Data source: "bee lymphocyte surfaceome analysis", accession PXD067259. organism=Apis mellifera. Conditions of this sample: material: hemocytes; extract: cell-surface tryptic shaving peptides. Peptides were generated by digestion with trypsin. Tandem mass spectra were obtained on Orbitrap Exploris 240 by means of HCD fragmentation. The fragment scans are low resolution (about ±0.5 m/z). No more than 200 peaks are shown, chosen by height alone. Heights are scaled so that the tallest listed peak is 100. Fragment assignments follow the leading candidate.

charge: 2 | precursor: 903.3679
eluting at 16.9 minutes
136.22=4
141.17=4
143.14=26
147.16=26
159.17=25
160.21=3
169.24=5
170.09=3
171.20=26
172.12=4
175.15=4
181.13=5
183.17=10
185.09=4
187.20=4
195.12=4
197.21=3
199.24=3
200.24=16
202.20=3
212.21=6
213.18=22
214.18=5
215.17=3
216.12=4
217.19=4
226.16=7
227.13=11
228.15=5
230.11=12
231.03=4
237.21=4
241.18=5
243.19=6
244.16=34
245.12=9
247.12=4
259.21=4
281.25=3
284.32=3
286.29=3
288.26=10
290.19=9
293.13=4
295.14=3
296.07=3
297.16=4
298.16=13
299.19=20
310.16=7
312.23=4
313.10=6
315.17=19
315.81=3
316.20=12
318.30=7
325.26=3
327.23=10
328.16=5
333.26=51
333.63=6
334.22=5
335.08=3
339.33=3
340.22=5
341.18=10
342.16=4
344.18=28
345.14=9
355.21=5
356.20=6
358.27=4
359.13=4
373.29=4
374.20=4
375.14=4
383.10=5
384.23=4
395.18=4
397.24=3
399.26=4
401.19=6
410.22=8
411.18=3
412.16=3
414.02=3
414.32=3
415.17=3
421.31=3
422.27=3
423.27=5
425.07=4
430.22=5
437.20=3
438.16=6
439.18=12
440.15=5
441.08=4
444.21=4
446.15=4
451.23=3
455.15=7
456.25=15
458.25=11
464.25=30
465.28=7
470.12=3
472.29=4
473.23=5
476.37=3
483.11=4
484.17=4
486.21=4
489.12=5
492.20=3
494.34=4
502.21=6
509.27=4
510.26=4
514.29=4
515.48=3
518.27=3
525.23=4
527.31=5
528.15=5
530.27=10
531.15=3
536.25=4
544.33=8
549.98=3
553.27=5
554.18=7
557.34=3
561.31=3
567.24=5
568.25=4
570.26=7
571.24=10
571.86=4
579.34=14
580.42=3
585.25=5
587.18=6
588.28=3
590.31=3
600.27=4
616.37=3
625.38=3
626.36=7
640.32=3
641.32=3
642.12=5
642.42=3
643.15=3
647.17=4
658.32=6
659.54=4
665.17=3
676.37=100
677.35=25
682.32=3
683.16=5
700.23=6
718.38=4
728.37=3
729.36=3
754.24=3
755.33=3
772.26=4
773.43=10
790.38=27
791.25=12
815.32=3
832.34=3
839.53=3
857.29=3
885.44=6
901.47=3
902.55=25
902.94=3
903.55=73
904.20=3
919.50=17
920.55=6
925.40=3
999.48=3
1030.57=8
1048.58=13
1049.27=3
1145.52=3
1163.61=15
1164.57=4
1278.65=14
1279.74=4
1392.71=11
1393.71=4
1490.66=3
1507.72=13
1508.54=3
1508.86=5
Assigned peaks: 147.16 is y1 | 333.26 is y2 | 464.25 is y3 | 579.34 is y4 | 676.37 is y5 | 790.38 is y6 | 919.50 is y7 | 1048.58 is y8 | 1163.61 is y9 | 1278.65 is y10 | 1392.71 is y11 | 1507.72 is y12 | 171.20 is b2 | 299.19 is b3 | 414.32 is b4 | 315.17 is y2-H2O | 561.31 is y4-H2O | 773.43 is y6-NH3 | 1030.57 is y8-H2O | 1145.52 is y9-H2O | 281.25 is b3-H2O | 397.24 is b4-NH3 | 625.38 is b6-H2O | 626.36 is b6-NH3 | 143.14 is a2 | 159.17 is Imm-W | 465.28 is y3 isotope | 580.42 is y4 isotope | 677.35 is y5 isotope | 791.25 is y6 isotope | 920.55 is y7 isotope | 1164.57 is y9 isotope | 1279.74 is y10 isotope | 1393.71 is y11 isotope | 1508.54 is y12 isotope
Candidate sequences:
  VAQDNDDEENPDMWK, 0.99
Modified residues: none; Chemical formula: C74H108N20O31S; Error: +0.1 ppm; Matched intensity: 37%; Bond coverage: 13 of 14; Neutral mass: 1804.721 Da; Specificity: one end was not made by the enzyme